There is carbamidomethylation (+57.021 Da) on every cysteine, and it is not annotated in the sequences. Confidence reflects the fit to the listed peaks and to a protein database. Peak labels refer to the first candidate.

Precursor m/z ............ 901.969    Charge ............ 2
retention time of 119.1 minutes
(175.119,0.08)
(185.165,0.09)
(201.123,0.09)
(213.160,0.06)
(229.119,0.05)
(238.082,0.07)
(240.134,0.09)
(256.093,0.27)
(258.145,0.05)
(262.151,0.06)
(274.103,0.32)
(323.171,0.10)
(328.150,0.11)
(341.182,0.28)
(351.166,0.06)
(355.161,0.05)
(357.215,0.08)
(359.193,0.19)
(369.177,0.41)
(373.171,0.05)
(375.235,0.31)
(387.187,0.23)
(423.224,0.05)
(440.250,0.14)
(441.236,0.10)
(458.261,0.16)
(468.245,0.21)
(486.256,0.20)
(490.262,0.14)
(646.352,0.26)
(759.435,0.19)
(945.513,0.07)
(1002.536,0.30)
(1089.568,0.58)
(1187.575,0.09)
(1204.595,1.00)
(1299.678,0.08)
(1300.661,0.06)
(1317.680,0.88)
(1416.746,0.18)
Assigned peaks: y11 1204.595 | y12 1317.680 | y10 1089.568 | b4-18 369.177 | b3 274.103 | y3 375.235 | y9 1002.536 | b3-18 256.093 | y6 646.352 | b4 387.187 | b5-18 468.245 | b5 486.256 | a4 359.193 | y7 759.435 | y13 1416.746 | a5 458.261 | y4 490.262 | int. SL 201.123 | y11-17 1187.575 | int. GSL-18 240.134 | int. LV-28 185.165 | y1 175.119 | y12-18 1299.678 | int. GSLV 357.215 | y8 945.513 | y12-17 1300.661 | int. LV 213.160 | y2 262.151 | int. GSL 258.145 | int. IN(+0.98)SG 373.171 | int. IN(+0.98) 229.119
Best candidate: EGSLVIN(+0.98)SGWLGVDLSR (very high)
PTMs: deamidation on N7; Monoisotopic mass: 1801.9210 Da; Protein: Monooxygenase (HCBAA847_2291, A0AAI8QHA4); Protein positions: 307-323; Precursor neutral mass: 1801.923 Da; Residues whose order the peaks leave open: E1-S3, G12-V13

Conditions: The sample was sourced from Helicobacter cinaedi CCUG 18818 = ATCC BAA-847. Sample conditions: strain: ATCC BAA-847. Peptides were produced with trypsin as the protease. The instrument was Q Exactive HF.